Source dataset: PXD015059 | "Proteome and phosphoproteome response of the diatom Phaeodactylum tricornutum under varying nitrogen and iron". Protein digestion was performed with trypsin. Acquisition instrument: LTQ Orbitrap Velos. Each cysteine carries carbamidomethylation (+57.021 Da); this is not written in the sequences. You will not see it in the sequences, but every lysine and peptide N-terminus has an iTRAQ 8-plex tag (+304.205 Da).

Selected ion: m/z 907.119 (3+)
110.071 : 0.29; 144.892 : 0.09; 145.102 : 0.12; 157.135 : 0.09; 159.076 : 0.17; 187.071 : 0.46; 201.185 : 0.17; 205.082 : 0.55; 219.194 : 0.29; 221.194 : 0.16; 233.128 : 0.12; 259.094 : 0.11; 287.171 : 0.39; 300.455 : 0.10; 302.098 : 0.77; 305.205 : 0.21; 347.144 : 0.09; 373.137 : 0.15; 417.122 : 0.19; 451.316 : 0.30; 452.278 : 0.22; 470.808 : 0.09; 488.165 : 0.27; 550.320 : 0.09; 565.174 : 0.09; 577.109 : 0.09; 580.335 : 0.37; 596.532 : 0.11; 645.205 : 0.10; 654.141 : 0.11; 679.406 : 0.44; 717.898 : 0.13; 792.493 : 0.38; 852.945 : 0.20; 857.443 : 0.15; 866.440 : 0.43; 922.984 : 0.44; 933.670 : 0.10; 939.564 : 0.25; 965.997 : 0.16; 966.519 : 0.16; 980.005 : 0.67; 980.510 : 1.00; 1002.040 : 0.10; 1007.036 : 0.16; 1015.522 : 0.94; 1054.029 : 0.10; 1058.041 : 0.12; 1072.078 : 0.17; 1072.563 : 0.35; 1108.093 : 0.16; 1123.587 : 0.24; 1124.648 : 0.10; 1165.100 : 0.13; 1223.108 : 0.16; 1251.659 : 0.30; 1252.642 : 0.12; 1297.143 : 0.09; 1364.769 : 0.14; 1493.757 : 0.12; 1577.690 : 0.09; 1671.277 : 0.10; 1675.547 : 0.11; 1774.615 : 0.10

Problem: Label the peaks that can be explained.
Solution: y2 +DA 205.082 | b1 +F 452.278 | b2 +Q 580.335 | b3 +V 679.406 | b4 +L 792.493 | b7 +SED 1123.587 | b8 +Q 1251.659 | b10 +IE 1493.757 | b12++ +TH 866.440 | b13++ +L 922.984 | b14++ +N 980.005 | b15++ +A 1015.522 | b16++ +I 1072.078 | b18++ +AD 1165.100 | y2-H2O 187.071 | y4-H2O 373.137 | y5-H2O 488.165 | b12-H2O++ 857.443 | int(ADD) 302.098 | int(DDAD) 417.122 | imm H 110.071 | b14++ isotope 980.510

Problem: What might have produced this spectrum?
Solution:
1. FQVLSEDQIETHLNAIADDADA [99%]

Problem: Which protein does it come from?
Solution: Proteasome alpha 1 subunit (PHATRDRAFT_53939, B7FRJ8), residues 224 to 245.

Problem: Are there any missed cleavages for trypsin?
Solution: None present.

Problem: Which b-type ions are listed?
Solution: b1, b2, b3, b4, b7, b8, b10, b12, b13, b14, b15, b16 and b18.